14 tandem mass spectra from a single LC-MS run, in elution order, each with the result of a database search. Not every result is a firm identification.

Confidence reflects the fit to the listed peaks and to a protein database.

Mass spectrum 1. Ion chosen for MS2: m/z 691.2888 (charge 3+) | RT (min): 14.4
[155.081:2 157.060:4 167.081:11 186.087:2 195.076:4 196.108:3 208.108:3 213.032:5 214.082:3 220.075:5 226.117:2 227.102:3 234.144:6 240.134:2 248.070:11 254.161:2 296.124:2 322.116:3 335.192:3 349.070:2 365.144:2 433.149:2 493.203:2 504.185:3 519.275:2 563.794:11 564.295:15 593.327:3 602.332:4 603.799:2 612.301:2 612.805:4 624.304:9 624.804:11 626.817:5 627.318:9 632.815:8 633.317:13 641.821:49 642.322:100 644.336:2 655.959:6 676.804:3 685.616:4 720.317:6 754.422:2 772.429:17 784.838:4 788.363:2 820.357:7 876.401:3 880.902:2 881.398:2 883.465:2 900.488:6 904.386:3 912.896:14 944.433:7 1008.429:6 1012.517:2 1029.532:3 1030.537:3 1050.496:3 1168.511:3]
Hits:
* SC(cam)GQAESSEKPNAEDM(ox)TSK [possible, 60%]
* SC(cam)GQAESSEKP(ox)NAEDMTSK [unlikely, 30%]
Too few site-determining ions to place the modification firmly.
Measured neutral mass: 2070.845 Da
What each peak is, assuming the first: {"y2": 234.144, "y3": 335.192, "y9": 1008.429, "y12²⁺": 676.804, "y13²⁺": 720.317, "y14²⁺": 784.838, "y15²⁺": 820.357, "y17²⁺": 912.896, "b2": 248.070, "b4": 433.149, "b5": 504.185, "y9-CH4SO": 944.433, "y15-CH4SO²⁺": 788.363, "y17-CH4SO²⁺": 880.902, "y17-NH3²⁺": 904.386, "a2": 220.075, "parent-NH3³⁺": 685.616, "y17-CH4SO²⁺ iso1": 881.398}

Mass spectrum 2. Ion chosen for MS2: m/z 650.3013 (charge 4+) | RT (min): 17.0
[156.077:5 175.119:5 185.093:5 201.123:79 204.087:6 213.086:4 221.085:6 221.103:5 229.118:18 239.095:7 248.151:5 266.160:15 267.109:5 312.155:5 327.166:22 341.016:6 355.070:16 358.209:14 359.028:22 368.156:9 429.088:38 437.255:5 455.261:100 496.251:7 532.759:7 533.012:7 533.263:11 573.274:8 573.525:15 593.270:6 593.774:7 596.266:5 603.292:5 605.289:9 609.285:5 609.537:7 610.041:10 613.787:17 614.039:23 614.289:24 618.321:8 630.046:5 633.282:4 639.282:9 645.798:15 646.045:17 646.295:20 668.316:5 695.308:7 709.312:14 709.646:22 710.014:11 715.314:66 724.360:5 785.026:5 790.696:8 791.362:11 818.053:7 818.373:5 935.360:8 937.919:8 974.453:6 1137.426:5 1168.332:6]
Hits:
* DLTEHKPSVSN(deam)HTQDHSNDPPNK [likely, 75%]
Measured neutral mass: 2597.176 Da
What each peak is: {"y3": 358.209, "y4": 455.261, "y12²⁺": 695.308, "y16³⁺": 593.270, "y17²⁺": 937.919, "y18³⁺": 668.316, "y21³⁺": 790.696, "b2": 229.118, "b5": 596.266, "b6": 724.360, "b11²⁺": 605.289, "b19³⁺": 715.314, "b3-H2O": 312.155, "a2": 201.123, "parent-H2O⁴⁺": 645.798, "parent-NH3⁴⁺": 646.045, "int PS": 185.093, "int DP": 213.086, "int HK": 266.160, "int EH": 267.109, "int TEH": 368.156, "int TEHK": 496.251, "parent-NH3⁴⁺ iso1": 646.295}

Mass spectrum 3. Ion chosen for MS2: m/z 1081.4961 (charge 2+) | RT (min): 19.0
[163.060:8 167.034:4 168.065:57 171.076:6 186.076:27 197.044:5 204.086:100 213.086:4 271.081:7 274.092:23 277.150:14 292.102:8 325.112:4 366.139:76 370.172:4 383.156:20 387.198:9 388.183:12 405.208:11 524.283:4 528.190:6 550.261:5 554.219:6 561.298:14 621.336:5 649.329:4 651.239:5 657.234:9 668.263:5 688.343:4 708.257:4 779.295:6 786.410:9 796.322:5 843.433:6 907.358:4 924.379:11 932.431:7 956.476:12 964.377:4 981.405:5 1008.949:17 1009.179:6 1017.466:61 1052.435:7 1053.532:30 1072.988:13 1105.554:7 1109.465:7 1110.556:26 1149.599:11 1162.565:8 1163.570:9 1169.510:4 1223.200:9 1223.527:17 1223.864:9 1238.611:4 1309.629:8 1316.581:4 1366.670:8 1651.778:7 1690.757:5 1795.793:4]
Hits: not identified
Measured neutral mass: 2160.978 Da

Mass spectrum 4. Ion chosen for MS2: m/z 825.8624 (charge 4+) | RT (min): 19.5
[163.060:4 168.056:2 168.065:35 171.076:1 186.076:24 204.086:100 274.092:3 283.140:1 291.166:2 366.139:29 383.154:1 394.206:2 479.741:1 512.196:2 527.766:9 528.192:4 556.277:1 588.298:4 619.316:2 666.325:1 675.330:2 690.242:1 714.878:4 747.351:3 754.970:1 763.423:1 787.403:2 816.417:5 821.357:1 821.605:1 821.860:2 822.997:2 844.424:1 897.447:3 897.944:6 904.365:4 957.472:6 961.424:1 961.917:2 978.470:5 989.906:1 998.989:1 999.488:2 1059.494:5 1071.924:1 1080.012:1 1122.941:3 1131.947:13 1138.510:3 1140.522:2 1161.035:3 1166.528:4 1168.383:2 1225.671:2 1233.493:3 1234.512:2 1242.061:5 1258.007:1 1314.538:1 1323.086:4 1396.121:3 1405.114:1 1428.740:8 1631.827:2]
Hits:
* GPAGP(ox)P(ox)GGP(ox)GDKGDP(ox)GEDGQP(ox)GPDGPP(ox)GPAGTTGQR [unlikely, 20%]
* GP(ox)AGPP(ox)GGP(ox)GDKGDP(ox)GEDGQP(ox)GPDGPP(ox)GPAGTTGQR [unlikely, 10%]
Too few site-determining ions to place the modification firmly.
Measured neutral mass: 3299.420 Da
What each peak is, assuming the first: {"y6": 619.316, "y8": 787.403, "y8²⁺": 394.206, "y9": 844.424, "y10": 957.472, "y11²⁺": 527.766, "y12²⁺": 556.277, "y16²⁺": 747.351, "y20²⁺": 961.917, "b4": 283.140, "b20²⁺": 904.365, "parent-H2O⁴⁺": 821.357, "parent-NH3⁴⁺": 821.605, "parent-NH3⁴⁺ iso1": 821.860}

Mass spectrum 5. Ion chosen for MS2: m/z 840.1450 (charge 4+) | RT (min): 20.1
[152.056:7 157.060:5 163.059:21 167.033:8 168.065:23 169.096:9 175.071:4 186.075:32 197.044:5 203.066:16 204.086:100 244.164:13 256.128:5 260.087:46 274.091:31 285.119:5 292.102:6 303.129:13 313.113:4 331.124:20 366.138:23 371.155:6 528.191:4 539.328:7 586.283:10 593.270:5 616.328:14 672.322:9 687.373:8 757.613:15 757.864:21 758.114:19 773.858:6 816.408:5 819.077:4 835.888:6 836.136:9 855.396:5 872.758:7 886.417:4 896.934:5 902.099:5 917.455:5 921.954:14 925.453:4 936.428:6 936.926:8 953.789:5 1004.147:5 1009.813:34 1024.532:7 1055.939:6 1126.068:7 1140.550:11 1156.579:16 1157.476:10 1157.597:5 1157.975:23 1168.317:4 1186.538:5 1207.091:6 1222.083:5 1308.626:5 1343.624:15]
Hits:
* SDGAPASDSKPGSSEAAPSSK(cam)ETPAATEAPSSTPK [unlikely, 25%]
* SDGAPASDSKPGSSEAAPSSKE(cam)TPAATEAPSSTPK [unlikely, 10%]
Too few site-determining ions to place the modification firmly.
Measured neutral mass: 3356.551 Da
What each peak is, assuming the first: {"y2": 244.164, "y6": 616.328, "y8": 816.408, "y9": 917.455, "y12": 1156.579, "y18²⁺": 921.954, "y29³⁺": 953.789, "y31³⁺": 1009.813, "b2": 203.066, "b3": 260.087, "b4": 331.124, "b4-H2O": 313.113, "a2": 175.071, "a4": 303.129, "parent-NH3⁴⁺": 835.888, "int PAS": 256.128, "int PASD": 371.155, "int PSSK(cam)E": 586.283, "parent-NH3⁴⁺ iso1": 836.136}

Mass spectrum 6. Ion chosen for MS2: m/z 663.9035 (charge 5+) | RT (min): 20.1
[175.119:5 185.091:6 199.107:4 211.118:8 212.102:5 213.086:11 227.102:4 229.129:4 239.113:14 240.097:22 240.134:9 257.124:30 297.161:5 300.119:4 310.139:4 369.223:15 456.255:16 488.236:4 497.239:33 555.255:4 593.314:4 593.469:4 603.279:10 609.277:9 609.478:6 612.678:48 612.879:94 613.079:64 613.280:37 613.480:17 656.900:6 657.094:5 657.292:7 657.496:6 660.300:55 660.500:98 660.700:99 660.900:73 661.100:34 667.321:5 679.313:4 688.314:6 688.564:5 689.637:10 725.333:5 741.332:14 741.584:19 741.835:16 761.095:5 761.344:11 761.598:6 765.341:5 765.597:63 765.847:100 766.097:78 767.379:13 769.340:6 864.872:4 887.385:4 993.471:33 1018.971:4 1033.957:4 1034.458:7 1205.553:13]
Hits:
* QQPPN(deam)SFSQQHSETQGAEKPDPESSHSPPR [likely, 75%]
* QQPPNSFSQQHSETQ(deam)GAEKPDPESSHSPPR [unlikely, 5%]
Too few site-determining ions to place the modification firmly.
Measured neutral mass: 3314.481 Da
What each peak is, assuming the first: {"y1": 175.119, "y3": 369.223, "y4": 456.255, "y5": 593.314, "y5²⁺": 297.161, "y7": 767.379, "y9": 993.471, "y9²⁺": 497.239, "y11": 1205.553, "y11²⁺": 603.279, "y12²⁺": 667.321, "y13³⁺": 488.236, "y19³⁺": 679.313, "y28⁵⁺": 612.678, "b2": 257.124, "b8": 887.385, "b2-H2O": 239.113, "b2-NH3": 240.097, "a2": 229.129, "parent-H2O⁵⁺": 660.300, "parent-NH3⁵⁺": 660.500, "int PN(deam)S": 300.119, "int PPN(deam)": 310.139, "y28⁵⁺ iso1": 612.879, "y28⁵⁺ iso2": 613.079, "y28⁵⁺ iso3": 613.280, "parent-NH3⁵⁺ iso1": 660.700, "parent-NH3⁵⁺ iso2": 660.900, "parent-NH3⁵⁺ iso3": 661.100}

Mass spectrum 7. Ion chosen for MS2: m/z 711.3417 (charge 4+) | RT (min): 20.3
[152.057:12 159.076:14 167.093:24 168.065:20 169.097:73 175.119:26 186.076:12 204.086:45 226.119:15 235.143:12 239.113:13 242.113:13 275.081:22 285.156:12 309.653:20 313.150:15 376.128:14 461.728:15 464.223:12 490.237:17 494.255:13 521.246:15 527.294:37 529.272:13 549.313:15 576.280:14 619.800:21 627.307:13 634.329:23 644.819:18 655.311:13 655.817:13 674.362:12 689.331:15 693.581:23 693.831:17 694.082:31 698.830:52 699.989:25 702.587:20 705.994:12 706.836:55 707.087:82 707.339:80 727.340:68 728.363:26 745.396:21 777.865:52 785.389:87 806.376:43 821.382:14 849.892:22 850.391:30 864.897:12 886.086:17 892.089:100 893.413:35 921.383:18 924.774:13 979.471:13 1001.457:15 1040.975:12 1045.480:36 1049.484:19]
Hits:
* APPQTHLPSGASSGTGSASATH(cam)GGGSPPGTR [likely, 75%]
Measured neutral mass: 2841.338 Da
What each peak is: {"y1": 175.119, "y5": 527.294, "y8": 728.363, "y9": 785.389, "y10": 979.471, "y10²⁺": 490.237, "y12²⁺": 576.280, "y13²⁺": 619.800, "y14²⁺": 655.311, "y15²⁺": 698.830, "y16²⁺": 727.340, "y17²⁺": 777.865, "y18²⁺": 806.376, "y19²⁺": 849.892, "y20²⁺": 893.413, "y24²⁺": 1049.484, "y24³⁺": 699.989, "y29³⁺": 892.089, "y30⁴⁺": 693.581, "b2": 169.097, "b7": 745.396, "b11²⁺": 529.272, "b14²⁺": 644.819, "y24-NH3²⁺": 1040.975, "parent-H2O⁴⁺": 706.836, "parent-NH3⁴⁺": 707.087, "int AS": 159.076, "int PQ": 226.119, "int TH": 239.113, "int PSG": 242.113, "int PSGA": 313.150, "int PQTH": 464.223, "int PPQTHL": 674.362, "y14²⁺ iso1": 655.817, "y30⁴⁺ iso1": 693.831, "y30⁴⁺ iso2": 694.082, "parent-NH3⁴⁺ iso1": 707.339, "y19²⁺ iso1": 850.391}

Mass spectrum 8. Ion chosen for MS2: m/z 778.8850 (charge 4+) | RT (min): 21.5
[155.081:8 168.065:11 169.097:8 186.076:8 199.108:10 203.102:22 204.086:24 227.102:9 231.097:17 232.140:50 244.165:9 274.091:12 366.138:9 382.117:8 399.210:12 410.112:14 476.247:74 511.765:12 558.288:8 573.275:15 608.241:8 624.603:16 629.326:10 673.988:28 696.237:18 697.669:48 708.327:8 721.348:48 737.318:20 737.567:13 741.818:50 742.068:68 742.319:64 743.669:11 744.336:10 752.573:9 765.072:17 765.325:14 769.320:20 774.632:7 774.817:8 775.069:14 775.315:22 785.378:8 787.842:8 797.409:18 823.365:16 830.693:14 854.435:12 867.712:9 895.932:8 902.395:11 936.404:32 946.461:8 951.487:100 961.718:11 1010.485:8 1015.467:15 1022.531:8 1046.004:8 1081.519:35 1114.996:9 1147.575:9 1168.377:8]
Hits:
* TEGAAEAK(cam)AEPPKAPEQEQAAPGPAAGGEAPK [unlikely, 20%]
* TEGAAEAKAE(cam)PPKAPEQEQAAPGPAAGGEAPK [unlikely, 10%]
* TEGAAE(cam)AKAEPPKAPEQEQAAPGPAAGGEAPK [unlikely, 10%]
Too few site-determining ions to place the modification firmly.
Measured neutral mass: 3111.511 Da
What each peak is, assuming the first: {"y2": 244.165, "y6": 558.288, "y7": 629.326, "y9": 797.409, "y9²⁺": 399.210, "y10": 854.435, "y11": 951.487, "y11²⁺": 476.247, "y12": 1022.531, "y12²⁺": 511.765, "b2": 231.097, "b10": 1015.467, "b18²⁺": 946.461, "b19²⁺": 1010.485, "b19³⁺": 673.988, "b20²⁺": 1046.004, "b20³⁺": 697.669, "b21²⁺": 1081.519, "b21³⁺": 721.348, "a2": 203.102, "parent-NH3⁴⁺": 774.632, "int PG": 155.081, "int AP": 169.097, "int EP-CO": 199.108, "int EP": 227.102}

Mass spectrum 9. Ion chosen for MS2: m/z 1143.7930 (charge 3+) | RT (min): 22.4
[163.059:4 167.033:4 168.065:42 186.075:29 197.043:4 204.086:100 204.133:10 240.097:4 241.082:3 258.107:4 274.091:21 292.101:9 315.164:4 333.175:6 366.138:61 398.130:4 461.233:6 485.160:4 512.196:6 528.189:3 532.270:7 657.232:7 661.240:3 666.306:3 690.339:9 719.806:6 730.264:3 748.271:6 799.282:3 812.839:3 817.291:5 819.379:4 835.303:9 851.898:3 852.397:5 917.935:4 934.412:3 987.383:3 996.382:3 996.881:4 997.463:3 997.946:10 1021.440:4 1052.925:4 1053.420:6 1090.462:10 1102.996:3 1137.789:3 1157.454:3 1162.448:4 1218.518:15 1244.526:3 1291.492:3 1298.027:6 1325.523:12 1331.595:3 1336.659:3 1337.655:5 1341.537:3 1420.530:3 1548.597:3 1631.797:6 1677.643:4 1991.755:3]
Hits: no reliable match
Measured neutral mass: 3428.357 Da

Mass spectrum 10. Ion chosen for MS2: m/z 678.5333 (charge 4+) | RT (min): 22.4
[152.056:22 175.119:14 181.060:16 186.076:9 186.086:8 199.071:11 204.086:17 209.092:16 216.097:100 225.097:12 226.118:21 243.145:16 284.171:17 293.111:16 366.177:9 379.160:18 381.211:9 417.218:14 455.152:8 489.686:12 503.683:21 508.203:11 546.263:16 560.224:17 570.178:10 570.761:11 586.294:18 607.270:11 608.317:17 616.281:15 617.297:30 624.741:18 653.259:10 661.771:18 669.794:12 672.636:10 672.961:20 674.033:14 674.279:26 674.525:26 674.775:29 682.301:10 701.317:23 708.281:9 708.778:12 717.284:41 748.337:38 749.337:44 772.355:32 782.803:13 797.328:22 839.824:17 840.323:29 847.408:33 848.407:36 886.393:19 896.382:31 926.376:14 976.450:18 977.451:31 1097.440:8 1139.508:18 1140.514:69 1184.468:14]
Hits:
* HSDDN(deam)GQNHLEGQMNFNADSSQHK [probable, 95%]
Measured neutral mass: 2710.104 Da
What each peak is: {"y2": 284.171, "y5": 586.294, "y6": 701.317, "y7": 772.355, "y8": 886.393, "b2": 225.097, "b4": 455.152, "b5": 570.178, "b9²⁺": 503.683, "b10²⁺": 560.224, "b11²⁺": 624.741, "b12²⁺": 653.259, "b13²⁺": 717.284, "b14²⁺": 782.803, "b15²⁺": 839.824, "b13-H2O²⁺": 708.281, "b13-NH3²⁺": 708.778, "parent-H2O⁴⁺": 674.033, "parent-NH3⁴⁺": 674.279, "parent-NH3⁴⁺ iso1": 674.525, "parent-NH3⁴⁺ iso2": 674.775, "b15²⁺ iso1": 840.323}

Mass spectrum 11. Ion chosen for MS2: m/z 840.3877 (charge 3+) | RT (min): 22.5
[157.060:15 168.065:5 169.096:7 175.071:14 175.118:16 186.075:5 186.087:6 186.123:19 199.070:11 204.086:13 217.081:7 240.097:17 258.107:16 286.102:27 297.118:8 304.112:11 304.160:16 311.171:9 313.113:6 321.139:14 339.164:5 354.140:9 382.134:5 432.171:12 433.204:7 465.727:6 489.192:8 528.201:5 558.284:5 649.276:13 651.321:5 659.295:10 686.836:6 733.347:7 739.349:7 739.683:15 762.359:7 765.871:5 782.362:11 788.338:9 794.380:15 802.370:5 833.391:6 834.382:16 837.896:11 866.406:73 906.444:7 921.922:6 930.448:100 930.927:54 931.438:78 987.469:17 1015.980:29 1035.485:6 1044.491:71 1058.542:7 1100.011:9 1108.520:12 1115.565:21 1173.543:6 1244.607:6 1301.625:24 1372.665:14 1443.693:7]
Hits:
* SSEQGGLEGSGSAAGEGKPALSEEER [confident, 99%]
Measured neutral mass: 2518.141 Da
Specificity: one end was not made by the enzyme
What each peak is: {"y1": 175.118, "y2": 304.160, "y3": 433.204, "y5": 649.276, "y6": 762.359, "y7": 833.391, "y8": 930.448, "y8²⁺": 465.727, "y9": 1058.542, "y10": 1115.565, "y10²⁺": 558.284, "y11": 1244.607, "y12": 1301.625, "y12²⁺": 651.321, "y13": 1372.665, "y13²⁺": 686.836, "y14": 1443.693, "y15²⁺": 765.871, "y16²⁺": 794.380, "y17²⁺": 837.896, "y18²⁺": 866.406, "y19²⁺": 930.927, "y20²⁺": 987.469, "y21²⁺": 1015.980, "y22²⁺": 1044.491, "y23³⁺": 739.349, "y24³⁺": 782.362, "b2": 175.071, "b3": 304.112, "b4": 432.171, "b5": 489.192, "b7": 659.295, "b8": 788.338, "y19-H2O²⁺": 921.922, "y23-NH3²⁺": 1100.011, "b2-H2O": 157.060, "b3-H2O": 286.102, "b6-H2O": 528.201, "parent-H2O³⁺": 834.382, "int PA": 169.096, "int QG": 186.087, "int GK": 186.123, "int SE-H2O": 199.070, "int SE": 217.081, "int EQ-H2O": 240.097, "int EQ": 258.107, "y23³⁺ iso1": 739.683}

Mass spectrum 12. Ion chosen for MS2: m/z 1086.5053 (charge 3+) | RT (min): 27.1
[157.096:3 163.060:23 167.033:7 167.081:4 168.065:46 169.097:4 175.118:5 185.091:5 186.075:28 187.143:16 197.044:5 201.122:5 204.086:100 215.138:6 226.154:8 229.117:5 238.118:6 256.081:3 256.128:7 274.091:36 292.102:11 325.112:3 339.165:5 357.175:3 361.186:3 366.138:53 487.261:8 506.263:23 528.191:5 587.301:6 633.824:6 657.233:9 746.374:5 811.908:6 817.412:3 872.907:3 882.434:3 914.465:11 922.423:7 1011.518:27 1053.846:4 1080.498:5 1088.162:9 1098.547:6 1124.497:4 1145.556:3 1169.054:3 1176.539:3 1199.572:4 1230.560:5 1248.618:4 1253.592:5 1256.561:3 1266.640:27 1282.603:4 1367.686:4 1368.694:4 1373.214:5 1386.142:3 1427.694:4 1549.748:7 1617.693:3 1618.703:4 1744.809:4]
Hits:
* VESGDPSLHPPPS(ph)PGTPSATPASPPASATPSQR [likely, 70%]
* VESGDPSLHPPPSPGT(ph)PSATPASPPASATPSQR [unlikely, 10%]
Too few site-determining ions to place the modification firmly.
Measured neutral mass: 3256.494 Da
What each peak is, assuming the first: {"y1": 175.118, "y4": 487.261, "y7": 746.374, "y8": 817.412, "y9": 914.465, "y10": 1011.518, "y10²⁺": 506.263, "y11": 1098.547, "y13": 1266.640, "y13²⁺": 633.824, "y14": 1367.686, "y17²⁺": 811.908, "b2": 229.117, "b9": 922.423, "b26²⁺": 1256.561, "y13-H2O": 1248.618, "y19-NH3²⁺": 882.434, "b13-H3PO4": 1282.603, "b16-H2O": 1617.693, "a2": 201.122, "parent-H3PO4³⁺": 1053.846, "int PGT-H2O": 238.118, "int PGT": 256.128, "int TPSA": 357.175, "y14 iso1": 1368.694, "b16-H2O iso1": 1618.703}

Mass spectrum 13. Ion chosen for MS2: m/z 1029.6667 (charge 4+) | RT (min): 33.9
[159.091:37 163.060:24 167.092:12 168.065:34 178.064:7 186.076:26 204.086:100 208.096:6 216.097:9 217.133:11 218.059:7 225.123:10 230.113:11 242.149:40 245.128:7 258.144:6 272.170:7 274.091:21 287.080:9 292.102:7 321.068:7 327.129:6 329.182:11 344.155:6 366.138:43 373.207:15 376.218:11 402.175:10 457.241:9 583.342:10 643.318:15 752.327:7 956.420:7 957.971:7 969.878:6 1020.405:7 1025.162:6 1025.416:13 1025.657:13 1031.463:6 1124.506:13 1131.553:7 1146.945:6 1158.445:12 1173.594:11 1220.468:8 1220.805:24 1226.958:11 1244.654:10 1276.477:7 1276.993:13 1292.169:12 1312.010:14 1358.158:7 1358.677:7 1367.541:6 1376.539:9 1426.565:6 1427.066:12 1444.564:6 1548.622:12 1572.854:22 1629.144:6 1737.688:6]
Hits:
* LQSGAWGC(cam)C(cam)PFTQAVC(cam)C(cam)EDHIH(cam)C(cam)C(cam)PAGFTC(cam)DTQK [unlikely, 15%]
* LQSGAWGC(cam)C(cam)PFTQAVC(cam)C(cam)EDH(cam)IHC(cam)C(cam)PAGFTC(cam)DTQK [unlikely, 15%]
* LQSGAWGC(cam)C(cam)PFTQAVC(cam)C(cam)E(cam)DHIHC(cam)C(cam)PAGFTC(cam)DTQK [unlikely, 5%]
Too few site-determining ions to place the modification firmly.
Measured neutral mass: 4114.638 Da
What each peak is, assuming the first: {"y3": 376.218, "y6": 752.327, "y8": 956.420, "y10": 1124.506, "y12": 1444.564, "y18²⁺": 1146.945, "y19²⁺": 1226.958, "y20²⁺": 1276.477, "y21²⁺": 1312.010, "y23²⁺": 1426.565, "y25²⁺": 1548.622, "y28³⁺": 1158.445, "y29³⁺": 1220.468, "y32³⁺": 1292.169, "b2": 242.149, "b3": 329.182, "b5": 457.241, "b6": 643.318, "b9": 1020.405, "y2-NH3": 258.144, "y22-NH3²⁺": 1367.541, "b2-NH3": 225.123, "parent-H2O⁴⁺": 1025.162, "parent-NH3⁴⁺": 1025.416, "int SGA": 216.097, "int QSGA": 344.155, "int SGAW": 402.175, "Imm-W": 159.091, "y29³⁺ iso1": 1220.805, "y23²⁺ iso1": 1427.066}

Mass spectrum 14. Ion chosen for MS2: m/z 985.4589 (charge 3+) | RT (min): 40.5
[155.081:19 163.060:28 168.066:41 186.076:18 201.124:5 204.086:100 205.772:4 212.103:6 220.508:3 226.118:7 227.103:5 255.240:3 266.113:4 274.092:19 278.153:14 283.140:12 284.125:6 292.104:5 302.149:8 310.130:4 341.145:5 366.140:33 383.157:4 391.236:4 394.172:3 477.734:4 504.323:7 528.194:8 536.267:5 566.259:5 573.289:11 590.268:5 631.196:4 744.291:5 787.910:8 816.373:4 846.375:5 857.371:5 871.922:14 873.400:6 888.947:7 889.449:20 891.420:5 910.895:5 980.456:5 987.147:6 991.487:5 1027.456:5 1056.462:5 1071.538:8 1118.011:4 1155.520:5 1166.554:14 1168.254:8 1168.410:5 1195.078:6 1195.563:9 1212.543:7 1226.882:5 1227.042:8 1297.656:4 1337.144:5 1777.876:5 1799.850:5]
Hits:
* GPEGPQGPP(ox)GHQGPP(ox)GPDEC(cam)EILDIIMK [likely, 65%]
Measured neutral mass: 2953.355 Da
What each peak is: {"y2": 278.153, "y3": 391.236, "y4": 504.323, "y15²⁺": 871.922, "y16": 1799.850, "y20²⁺": 1118.011, "y21²⁺": 1166.554, "y22²⁺": 1195.078, "b2": 155.081, "b3": 284.125, "b4": 341.145, "b6": 566.259, "b11": 1027.456, "b12": 1155.520, "b13": 1212.543, "b18²⁺": 846.375, "b19²⁺": 910.895, "y16-H2O²⁺": 891.420, "b3-H2O": 266.113, "int GPQ": 283.140, "int P(ox)GPD": 383.157, "int PP(ox)GHQG": 590.268, "int PDEC(cam)EI": 744.291}

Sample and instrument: Protease used: trypsin. Method used for fragmentation: HCD.